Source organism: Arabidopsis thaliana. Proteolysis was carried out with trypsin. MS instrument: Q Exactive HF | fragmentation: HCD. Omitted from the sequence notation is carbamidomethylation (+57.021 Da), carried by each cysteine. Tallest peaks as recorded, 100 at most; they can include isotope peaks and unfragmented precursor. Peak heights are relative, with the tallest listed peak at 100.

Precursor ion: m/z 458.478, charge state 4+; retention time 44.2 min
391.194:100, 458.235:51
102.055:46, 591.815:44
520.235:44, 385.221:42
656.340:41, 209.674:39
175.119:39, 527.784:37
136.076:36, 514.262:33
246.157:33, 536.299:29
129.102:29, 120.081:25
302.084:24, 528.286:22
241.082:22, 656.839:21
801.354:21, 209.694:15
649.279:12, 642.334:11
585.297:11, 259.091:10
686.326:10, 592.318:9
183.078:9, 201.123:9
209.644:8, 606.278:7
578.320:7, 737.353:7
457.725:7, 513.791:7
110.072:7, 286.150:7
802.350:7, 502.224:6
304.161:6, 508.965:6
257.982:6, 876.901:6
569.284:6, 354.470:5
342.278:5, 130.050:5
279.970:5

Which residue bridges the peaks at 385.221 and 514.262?
gap=129.041; residue=glutamate (E); residue mass=129.043

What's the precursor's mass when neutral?
1829.883 Da, from (m/z − 1.00728) × 4.

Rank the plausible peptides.
RLDEALRAEQEESER (0.99)

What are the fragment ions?
175.119: y1, 304.161: y2, 391.194: y3, 520.235: y4, 649.279: y5, 385.221: b3, 514.262: b4, 585.297: b5, 527.784: b9²⁺, 591.815: b10²⁺, 656.340: b11²⁺, 286.150: y2-H2O, 502.224: y4-H2O, 241.082: int EE-H2O, 259.091: int EE, 102.055: imm E, 528.286: b9²⁺ isotope, 592.318: b10²⁺ isotope, 656.839: b11²⁺ isotope